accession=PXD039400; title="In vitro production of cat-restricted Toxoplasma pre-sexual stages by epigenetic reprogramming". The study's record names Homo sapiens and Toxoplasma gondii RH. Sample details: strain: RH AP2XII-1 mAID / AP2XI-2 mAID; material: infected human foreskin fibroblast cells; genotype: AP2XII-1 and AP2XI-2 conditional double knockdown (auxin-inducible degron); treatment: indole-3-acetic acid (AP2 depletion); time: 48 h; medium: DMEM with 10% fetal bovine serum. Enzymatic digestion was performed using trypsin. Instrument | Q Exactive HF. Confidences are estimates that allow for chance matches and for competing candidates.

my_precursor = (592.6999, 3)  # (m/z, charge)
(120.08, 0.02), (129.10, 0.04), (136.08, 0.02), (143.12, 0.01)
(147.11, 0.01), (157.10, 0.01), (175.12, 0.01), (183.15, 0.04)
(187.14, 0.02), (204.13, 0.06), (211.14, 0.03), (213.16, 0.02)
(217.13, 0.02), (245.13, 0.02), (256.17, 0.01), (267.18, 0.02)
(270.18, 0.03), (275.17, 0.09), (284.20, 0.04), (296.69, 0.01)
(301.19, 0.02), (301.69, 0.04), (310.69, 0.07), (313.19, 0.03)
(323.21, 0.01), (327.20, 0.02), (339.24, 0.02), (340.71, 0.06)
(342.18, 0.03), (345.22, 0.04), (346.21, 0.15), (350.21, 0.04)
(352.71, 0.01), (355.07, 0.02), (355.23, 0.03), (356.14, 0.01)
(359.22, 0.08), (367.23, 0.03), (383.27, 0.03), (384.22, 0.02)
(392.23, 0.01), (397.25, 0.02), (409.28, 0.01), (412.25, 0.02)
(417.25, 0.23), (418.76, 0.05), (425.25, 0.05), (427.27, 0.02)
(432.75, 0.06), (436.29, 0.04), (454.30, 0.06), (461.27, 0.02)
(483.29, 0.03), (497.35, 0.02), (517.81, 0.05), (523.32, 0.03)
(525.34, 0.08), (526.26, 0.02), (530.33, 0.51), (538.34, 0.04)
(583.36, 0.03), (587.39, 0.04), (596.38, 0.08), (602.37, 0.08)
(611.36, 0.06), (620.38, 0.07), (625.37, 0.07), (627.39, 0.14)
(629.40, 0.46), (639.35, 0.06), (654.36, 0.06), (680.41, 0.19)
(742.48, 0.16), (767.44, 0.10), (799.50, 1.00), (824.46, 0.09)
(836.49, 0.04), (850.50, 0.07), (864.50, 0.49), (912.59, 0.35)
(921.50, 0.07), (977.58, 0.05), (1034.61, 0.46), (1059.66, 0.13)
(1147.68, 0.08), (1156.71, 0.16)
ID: PLKPSPPFLGLVLAAAGK
Posterior probability: 99%
Modified residues: none
Elemental formula: C86H142N20O20
Explained intensity: 78%
Cleavages seen: 16 of 17
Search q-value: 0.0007
Protein match: CTP synthase (BN1205_105030, B6KVB6)
Protein positions: 611-628
Species: Toxoplasma gondii
Fragment ions:
- y9, 799.50
- y6, 530.33
- b8, 864.50
- y7, 629.40
- b10, 1034.61
- y10, 912.59
- y5, 417.25
- y12, 1156.71
- y8, 742.48
- y4, 346.21
- y13²⁺, 627.39
- y11, 1059.66
- y3, 275.17
- b7²⁺, 359.22
- b6-H2O, 602.37
- b11, 1147.68
- b6²⁺, 310.69
- PPFLGL internal, 625.37
- b6, 620.38
- b8²⁺, 432.75
- PSPPFL internal, 639.35
- y2, 204.13
- b9, 977.58
- b10²⁺, 517.81
- b6-H2O²⁺, 301.69
- a2, 183.15
- LGL internal, 284.20
- b4, 436.29
- y1-H2O, 129.10
- b7-H2O²⁺, 350.21
- b5, 523.32
- LGLV internal, 383.27
- KPS internal, 313.19
- PPF internal, 342.18
- VLAA internal, 355.23
- b2, 211.14
- GLV internal, 270.18
- LAAA internal, 327.20
- b3, 339.24
- LV internal, 213.16
- F immonium, 120.08
- PF internal, 245.13
- PF-CO internal, 217.13
- LAA internal, 256.17
- y1, 147.11